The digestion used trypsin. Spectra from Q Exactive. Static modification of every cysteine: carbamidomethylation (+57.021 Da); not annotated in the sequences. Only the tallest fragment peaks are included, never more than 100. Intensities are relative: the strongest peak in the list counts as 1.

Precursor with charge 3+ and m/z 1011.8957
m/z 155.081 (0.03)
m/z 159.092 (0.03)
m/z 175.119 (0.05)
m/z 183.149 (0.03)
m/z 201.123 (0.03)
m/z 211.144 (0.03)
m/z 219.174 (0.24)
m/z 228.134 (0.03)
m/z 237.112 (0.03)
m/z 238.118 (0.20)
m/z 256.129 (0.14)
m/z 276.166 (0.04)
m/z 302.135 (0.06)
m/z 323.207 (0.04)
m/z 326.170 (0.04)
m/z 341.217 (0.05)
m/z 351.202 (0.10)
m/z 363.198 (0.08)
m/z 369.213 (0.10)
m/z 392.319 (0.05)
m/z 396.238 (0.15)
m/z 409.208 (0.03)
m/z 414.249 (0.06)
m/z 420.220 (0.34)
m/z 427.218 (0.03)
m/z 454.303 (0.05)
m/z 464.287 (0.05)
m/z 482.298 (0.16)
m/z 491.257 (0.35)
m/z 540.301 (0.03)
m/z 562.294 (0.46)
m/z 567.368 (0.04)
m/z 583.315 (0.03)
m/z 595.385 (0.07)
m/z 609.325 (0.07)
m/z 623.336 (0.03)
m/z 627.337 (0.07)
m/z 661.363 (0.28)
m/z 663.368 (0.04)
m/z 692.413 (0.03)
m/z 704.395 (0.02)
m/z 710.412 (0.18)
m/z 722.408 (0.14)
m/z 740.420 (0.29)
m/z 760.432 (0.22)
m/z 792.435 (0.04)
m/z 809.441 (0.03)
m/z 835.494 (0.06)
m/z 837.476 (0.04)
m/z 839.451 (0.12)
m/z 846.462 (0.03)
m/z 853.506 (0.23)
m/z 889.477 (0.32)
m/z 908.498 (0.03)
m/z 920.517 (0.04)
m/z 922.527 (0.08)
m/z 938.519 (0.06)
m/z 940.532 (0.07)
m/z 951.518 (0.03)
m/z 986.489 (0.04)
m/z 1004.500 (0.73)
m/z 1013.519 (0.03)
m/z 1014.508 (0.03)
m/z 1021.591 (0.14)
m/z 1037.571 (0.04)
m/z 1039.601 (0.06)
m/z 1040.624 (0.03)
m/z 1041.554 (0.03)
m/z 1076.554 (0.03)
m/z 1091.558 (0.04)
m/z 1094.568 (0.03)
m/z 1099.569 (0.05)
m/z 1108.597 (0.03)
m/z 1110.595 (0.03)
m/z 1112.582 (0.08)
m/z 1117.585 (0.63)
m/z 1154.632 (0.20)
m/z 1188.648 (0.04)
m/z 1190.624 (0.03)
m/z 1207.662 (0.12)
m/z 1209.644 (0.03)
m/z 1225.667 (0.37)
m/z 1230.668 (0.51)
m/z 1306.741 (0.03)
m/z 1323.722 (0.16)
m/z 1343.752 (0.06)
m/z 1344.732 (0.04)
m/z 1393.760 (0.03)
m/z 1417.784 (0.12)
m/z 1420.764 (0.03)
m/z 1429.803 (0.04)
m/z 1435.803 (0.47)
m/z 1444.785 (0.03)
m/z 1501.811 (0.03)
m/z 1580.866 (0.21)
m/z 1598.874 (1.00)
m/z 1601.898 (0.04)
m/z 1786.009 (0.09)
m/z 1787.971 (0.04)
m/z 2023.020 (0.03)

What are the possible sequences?
LPDLTTVISVDAPLPGTLLLDEVVAAGSTR (prob. 95%)

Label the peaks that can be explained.
* 155.081 = int. PG
* 175.119 = y(1)+
* 183.149 = a(2)+
* 201.123 = int. TV
* 211.144 = b(2)+
* 238.118 = int. PGT-H2O
* 256.129 = int. PGT
* 276.166 = y(2)+
* 302.135 = int. SVD
* 326.170 = b(3)+
* 341.217 = int. VVAA
* 363.198 = y(3)+
* 369.213 = int. LPGT
* 420.220 = y(4)+
* 427.218 = int. PDLT
* 482.298 = int. PGTLL
* 491.257 = y(5)+
* 540.301 = b(5)+
* 562.294 = y(6)+
* 595.385 = int. PGTLLL
* 623.336 = b(6)-H2O+
* 627.337 = int. PDLTTV
* 661.363 = y(7)+
* 663.368 = y(13)-H2O++
* 722.408 = b(7)-H2O+
* 740.420 = b(7)+
* 760.432 = y(8)+
* 835.494 = b(8)-H2O+
* 853.506 = b(8)+
* 889.477 = y(9)+
* 922.527 = b(9)-H2O+
* 940.532 = b(9)+
* 986.489 = y(10)-H2O+
* 1004.500 = y(10)+
* 1021.591 = b(10)-H2O+
* 1039.601 = b(10)+
* 1099.569 = y(11)-H2O+
* 1117.585 = y(11)+
* 1154.632 = b(11)+
* 1188.648 = y(24)-NH3++
* 1207.662 = b(12)-H2O+
* 1225.667 = b(12)+
* 1230.668 = y(12)+
* 1343.752 = y(13)+
* 1417.784 = b(14)-H2O+
* 1435.803 = b(14)+
* 1501.811 = y(15)+
* 1580.866 = y(16)-H2O+
* 1598.874 = y(16)+
* 1786.009 = b(18)-H2O+

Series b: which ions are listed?
b2, b3, b5, b7, b8, b9, b10, b11, b12 and b14.

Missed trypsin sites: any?
No, none.